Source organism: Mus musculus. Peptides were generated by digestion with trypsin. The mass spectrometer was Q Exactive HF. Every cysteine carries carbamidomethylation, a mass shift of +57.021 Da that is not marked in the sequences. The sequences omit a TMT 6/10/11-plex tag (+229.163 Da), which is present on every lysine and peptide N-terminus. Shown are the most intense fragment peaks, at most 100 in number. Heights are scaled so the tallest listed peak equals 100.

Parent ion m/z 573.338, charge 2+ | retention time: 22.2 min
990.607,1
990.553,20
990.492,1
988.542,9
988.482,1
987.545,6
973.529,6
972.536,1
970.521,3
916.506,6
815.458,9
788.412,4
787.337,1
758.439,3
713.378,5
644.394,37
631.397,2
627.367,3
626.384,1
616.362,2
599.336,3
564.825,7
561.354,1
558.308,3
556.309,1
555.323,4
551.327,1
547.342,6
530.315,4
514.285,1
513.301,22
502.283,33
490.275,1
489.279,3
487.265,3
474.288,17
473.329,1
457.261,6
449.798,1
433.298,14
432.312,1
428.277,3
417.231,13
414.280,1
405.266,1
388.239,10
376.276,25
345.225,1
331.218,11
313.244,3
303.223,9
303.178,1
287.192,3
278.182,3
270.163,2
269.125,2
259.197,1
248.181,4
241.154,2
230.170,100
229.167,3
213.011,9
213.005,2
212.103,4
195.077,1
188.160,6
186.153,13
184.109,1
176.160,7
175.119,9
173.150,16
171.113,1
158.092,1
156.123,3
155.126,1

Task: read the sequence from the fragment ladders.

The precursor, m/z 573.338 with charge state 2+, has neutral mass 1144.661 Da.

From a start of water plus a proton (19.018), the y ions read from the C-terminal end:
y1 376.276: +357.258 = K(+229.16)
y2 433.298: +57.022 = G
y3 547.342: +114.044 = N
y4 644.394: +97.052 = P
y5 758.439: +114.045 = N
y6 815.458: +57.019 = G
Gap from the last y ion to MH+: 330.21 = T with the terminal +229.16

From a start of one proton (1.007), the b ions read from the N-terminal end:
b1 331.218: +330.211 = T with the terminal +229.16
b2 388.239: +57.021 = G
b3 502.283: +114.044 = N
b4 599.336: +97.053 = P
b5 713.378: +114.042 = N
From: last b ion; to: whole peptide (MH+ - H2O); difference: 414.28 = a mass that would fit G + K(+229.16)

The peptide comes out as TGNPNGK, calculated mass 1144.661 Da.

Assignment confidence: 99%
Fragment ions: 230.170 (whole tag) | 644.394 (y4) | 502.283 (b3) | 376.276 (y1) | 474.288 (a3) | 433.298 (y2) | 331.218 (b1) | 388.239 (b2) | 815.458 (y6) | 303.223 (a1) | 564.825 (precursor-NH3²⁺) | 547.342 (y3) | 713.378 (b5) | 530.315 (y3-NH3) | 599.336 (b4) | 627.367 (y4-NH3) | 758.439 (y5) | 269.125 (internal-GNP) | 626.384 (y4-H2O)